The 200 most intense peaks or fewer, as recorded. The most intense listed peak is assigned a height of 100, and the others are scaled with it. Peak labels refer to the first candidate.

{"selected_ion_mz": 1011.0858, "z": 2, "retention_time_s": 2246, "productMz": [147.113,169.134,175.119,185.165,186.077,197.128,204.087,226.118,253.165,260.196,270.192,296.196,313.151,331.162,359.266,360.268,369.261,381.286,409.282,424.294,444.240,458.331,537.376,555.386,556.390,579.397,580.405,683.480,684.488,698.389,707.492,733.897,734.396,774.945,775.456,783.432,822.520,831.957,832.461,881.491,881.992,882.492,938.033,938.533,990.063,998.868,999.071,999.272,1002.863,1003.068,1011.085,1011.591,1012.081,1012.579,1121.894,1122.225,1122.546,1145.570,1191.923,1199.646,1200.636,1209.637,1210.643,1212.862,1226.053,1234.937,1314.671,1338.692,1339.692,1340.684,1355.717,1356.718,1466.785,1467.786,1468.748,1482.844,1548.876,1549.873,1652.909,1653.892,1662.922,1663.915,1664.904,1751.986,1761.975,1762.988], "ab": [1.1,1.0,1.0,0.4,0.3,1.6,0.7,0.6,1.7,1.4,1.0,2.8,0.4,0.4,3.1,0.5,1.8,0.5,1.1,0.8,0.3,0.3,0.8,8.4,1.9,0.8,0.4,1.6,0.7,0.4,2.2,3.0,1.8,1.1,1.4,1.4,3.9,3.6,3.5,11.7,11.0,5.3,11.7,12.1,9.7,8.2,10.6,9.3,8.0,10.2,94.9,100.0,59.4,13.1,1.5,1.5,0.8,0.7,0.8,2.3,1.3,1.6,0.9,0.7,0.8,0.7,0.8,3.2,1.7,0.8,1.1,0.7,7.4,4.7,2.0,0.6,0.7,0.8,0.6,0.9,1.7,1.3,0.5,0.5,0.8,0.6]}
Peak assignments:
147.11: y1
260.20: y2
359.27: y3
458.33: y4
555.39: y5
683.48: y6
1199.65: y10
1314.67: y11
1652.91: y14
1751.99: y15
270.19: b2
369.26: b3
579.40: b5
707.49: b6
822.52: b7
1209.64: b10
1338.69: b11
1466.79: b12
733.90: b12(2+)
831.96: b14(2+)
1761.98: b15
881.49: b15(2+)
938.03: b16(2+)
253.17: b2-NH3
1011.09: precursor(2+)
169.13: int(VP-CO)
197.13: int(VP)
296.20: int(PVV)
409.28: int(PVVI)
424.29: int(KPVV)
360.27: y3 isotope
556.39: y5 isotope
580.41: b5 isotope
684.49: y6 isotope
734.40: b12(2+) isotope
832.46: b14(2+) isotope
881.99: b15(2+) isotope
882.49: b15(2+) 2nd isotope
938.53: b16(2+) isotope
1011.59: precursor(2+) isotope
1210.64: b10 isotope
1339.69: b11 isotope
1340.68: b11 2nd isotope
1467.79: b12 isotope
1762.99: b15 isotope
ID: IRVPIKDEEEEKPVVIK
Posterior probability: 99%
Theoretical neutral mass: 2020.1568 Da
Matched intensity: 67%
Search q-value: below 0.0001
Protein: Targeting protein for Xklp2 (Tpx2, A2APB8)
Residues: 495-511
Organism: Mus musculus
Neutral mass: 2020.157 Da
Stretches of unproven order: I1-R2, P4-I5

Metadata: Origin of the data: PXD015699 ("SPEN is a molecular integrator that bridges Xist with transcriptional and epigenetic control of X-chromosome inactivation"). Species of origin: Mus musculus. Sample conditions: material: nuclear extract; extract: GFP-trap immunoprecipitate. Cleaved with trypsin. Spectra were recorded on Q Exactive HF-X using HCD fragmentation.